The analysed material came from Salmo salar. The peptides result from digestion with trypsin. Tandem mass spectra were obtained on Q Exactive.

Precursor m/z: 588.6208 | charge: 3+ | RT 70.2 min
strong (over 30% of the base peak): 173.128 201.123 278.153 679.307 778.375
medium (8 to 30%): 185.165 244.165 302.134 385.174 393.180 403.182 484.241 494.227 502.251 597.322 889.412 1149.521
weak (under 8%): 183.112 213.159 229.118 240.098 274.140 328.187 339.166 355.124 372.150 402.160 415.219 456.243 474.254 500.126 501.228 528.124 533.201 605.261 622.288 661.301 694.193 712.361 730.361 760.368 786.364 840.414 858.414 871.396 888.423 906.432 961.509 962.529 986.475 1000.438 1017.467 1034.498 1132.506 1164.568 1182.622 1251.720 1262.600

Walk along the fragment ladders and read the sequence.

From precursor m/z 588.6208 and charge 3+, the neutral mass comes to 1762.841 Da.

Stepping through the y ions from the C-terminus, beginning from water plus a proton (19.018):
y2 278.153: +259.135 = a gap that may be K + M (this step gives no order)
y3 393.180: +115.027 = D
y4 494.227: +101.047 = T
y5 622.288: +128.061 = Q
y6 679.307: +57.019 = G
y7 778.375: +99.068 = V
y8 906.432: +128.057 = Q
y9 1034.498: +128.066 = Q
y10 1149.521: +115.023 = D
y11 1262.600: +113.079 = L/I
Last y ion to whole peptide (MH+): 501.25 = residues not identified by this step

The b ions, taken from the N-terminus, build up from a proton (1.007):
b2 201.123: +200.116 = a gap that may be L/I + S, or T + V (this step gives no order)
b4 403.182: +202.059 = a gap that may be A + M, or D + S (this step gives no order)
b5 502.251: +99.069 = V
b7 730.361: +228.110 = a gap that may be D + L/I, or E + V, or M + P (this step gives no order)
b8 858.414: +128.053 = Q
b9 986.475: +128.061 = Q

Reading, N- to C-terminus: <200.116><202.059>VLDQQVGQTD<259.135> (unresolved stretches are given as masses). Leu and Ile weigh the same, so both are written L.

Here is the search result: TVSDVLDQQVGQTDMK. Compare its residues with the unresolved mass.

Gap 200.116 -> TV (200.116)
Gap 202.059 -> SD (202.059)
Gap 259.135 -> MK (259.135)
Calculated mass 1762.841 Da; observed 1762.841 Da.

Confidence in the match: high
Annotation: 173.128 is a2, 679.307 is y6, 778.375 is y7, 278.153 is y2, 201.123 is b2, 302.134 is internal VSD, 494.227 is y4, 484.241 is b5-H2O, 403.182 is b4, 385.174 is b4-H2O, 502.251 is b5, 889.412 is y8-NH3, 185.165 is internal VL-CO, 393.180 is y3, 1149.521 is y10, 597.322 is b6-H2O, 906.432 is y8, 661.301 is y6-H2O, 605.261 is y5-NH3, 402.160 is internal GQTD, 474.254 is a5, 229.118 is internal LD, 372.150 is internal DQQ, 456.243 is internal VLDQ, 415.219 is internal SDVL, 183.112 is b2-H2O, 1017.467 is y9-NH3, 213.159 is internal VL, 622.288 is y5, 328.187 is internal DVL, 888.423 is y8-H2O, 730.361 is b7, 1034.498 is y9, 760.368 is y7-H2O, 986.475 is b9, 1262.600 is y11, 840.414 is b8-H2O, 858.414 is b8